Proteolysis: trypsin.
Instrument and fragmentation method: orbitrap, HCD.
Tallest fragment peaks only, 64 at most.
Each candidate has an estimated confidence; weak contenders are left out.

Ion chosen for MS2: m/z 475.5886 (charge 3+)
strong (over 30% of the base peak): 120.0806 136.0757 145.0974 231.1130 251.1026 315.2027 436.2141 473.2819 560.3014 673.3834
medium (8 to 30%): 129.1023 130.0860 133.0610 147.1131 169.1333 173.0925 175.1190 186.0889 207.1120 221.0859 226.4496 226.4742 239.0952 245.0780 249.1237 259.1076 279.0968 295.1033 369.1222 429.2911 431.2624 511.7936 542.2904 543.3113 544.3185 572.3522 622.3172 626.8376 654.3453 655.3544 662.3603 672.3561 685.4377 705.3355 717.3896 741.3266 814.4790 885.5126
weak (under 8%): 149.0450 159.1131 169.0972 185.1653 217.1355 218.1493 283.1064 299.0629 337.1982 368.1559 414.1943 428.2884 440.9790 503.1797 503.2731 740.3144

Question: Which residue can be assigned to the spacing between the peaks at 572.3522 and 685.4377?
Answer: The gap equals 113.0855 and corresponds to leucine or isoleucine (L/I), which has a residue mass of 113.0841.

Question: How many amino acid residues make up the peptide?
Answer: 13 residues.

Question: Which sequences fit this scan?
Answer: {"TATEHAELVGQLR": 0.99}

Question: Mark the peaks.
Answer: 145.10 = a2 | 473.28 = y4 | 572.35 = y5 | 511.79 = y9++ | 173.09 = b2 | 814.48 = y7 | 885.51 = y8 | 685.44 = y6 | 662.36 = y12++ | 626.84 = y11++ | 175.12 = y1 | 740.31 = b7 | 503.27 = y9-NH3++
Probable co-eluting peptide: EFEDLPAK, 2+, precursor 474.74. Ions: 147.11 = y1 | 218.15 = y2 | 315.20 = y3 | 428.29 = y4 | 543.31 = y5 | 672.36 = y6